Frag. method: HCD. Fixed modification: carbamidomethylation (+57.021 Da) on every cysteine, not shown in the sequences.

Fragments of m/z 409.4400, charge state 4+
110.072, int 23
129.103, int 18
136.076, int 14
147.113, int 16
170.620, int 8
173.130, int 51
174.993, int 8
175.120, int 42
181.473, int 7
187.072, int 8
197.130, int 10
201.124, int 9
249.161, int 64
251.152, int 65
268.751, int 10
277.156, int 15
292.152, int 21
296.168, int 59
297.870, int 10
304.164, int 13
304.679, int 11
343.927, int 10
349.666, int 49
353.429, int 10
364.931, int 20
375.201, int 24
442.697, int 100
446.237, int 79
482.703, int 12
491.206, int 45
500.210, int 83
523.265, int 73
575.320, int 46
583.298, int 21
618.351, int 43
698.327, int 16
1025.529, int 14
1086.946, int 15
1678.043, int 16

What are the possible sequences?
{"LHTGNLDGEDHAAER": 0.90}

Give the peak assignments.
110.072: immonium H
175.120: y1
187.072: internal GE
251.152: b2
292.152: y5(2+)
304.164: y2
349.666: y6(2+)
375.201: y3
442.697: y8(2+)
446.237: y4
491.206: y9-H2O(2+)
500.210: y9(2+)
523.265: b5
583.298: y5
698.327: y6

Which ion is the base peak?
The signal at m/z 442.697 is annotated y8(2+): the last 8 residues (GEDHAAER), charge 2+.

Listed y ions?
y1, y2, y3, y4, y5, y6, y8 and y9.